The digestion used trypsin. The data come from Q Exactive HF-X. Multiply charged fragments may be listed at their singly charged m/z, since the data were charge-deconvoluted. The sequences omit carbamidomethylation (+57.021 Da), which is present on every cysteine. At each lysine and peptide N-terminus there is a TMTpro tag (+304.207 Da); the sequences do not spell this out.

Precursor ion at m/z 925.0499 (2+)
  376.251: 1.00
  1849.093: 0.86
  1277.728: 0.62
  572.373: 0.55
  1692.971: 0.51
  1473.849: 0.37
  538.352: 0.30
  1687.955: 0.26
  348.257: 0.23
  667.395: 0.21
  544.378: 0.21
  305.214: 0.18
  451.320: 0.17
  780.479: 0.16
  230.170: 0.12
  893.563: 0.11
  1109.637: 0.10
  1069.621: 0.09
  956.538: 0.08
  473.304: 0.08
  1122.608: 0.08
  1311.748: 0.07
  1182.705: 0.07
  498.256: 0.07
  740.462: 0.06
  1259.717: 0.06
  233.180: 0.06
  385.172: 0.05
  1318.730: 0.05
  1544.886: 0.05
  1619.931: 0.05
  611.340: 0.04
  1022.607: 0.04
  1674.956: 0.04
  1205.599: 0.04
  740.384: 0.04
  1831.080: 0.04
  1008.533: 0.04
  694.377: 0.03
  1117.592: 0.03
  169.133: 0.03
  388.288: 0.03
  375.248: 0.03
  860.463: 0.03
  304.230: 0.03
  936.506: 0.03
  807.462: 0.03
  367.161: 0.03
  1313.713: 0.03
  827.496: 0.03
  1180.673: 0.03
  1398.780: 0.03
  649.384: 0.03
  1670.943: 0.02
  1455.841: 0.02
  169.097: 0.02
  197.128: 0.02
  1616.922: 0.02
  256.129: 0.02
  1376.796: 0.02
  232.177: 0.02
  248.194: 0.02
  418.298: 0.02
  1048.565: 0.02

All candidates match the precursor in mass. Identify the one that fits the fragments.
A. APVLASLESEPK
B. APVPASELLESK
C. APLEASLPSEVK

Option B: APVPASELLESK.

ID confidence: high
Assignments: internal PA (169.097); internal PV-28 (169.133); internal PV (197.128); internal PAS (256.129); intact tag (305.214); a1 (348.257); b1 (376.251); internal PASE (385.172); y1 (451.320); b2 (473.304); internal PASEL (498.256); y2 (538.352); a3 (544.378); b3 (572.373); internal PASELL (611.340); y3-18 (649.384); y3 (667.395); b5 (740.462); y4 (780.479); b6 (827.496); y5 (893.563); b7 (956.538); y6 (1022.607); b8 (1069.621); y7 (1109.637); y8 (1180.673); b9 (1182.705); y9-18 (1259.717); y9 (1277.728); b10 (1311.748); y10 (1376.796); b11 (1398.780); y11-18 (1455.841); y11 (1473.849); precursor (1849.093)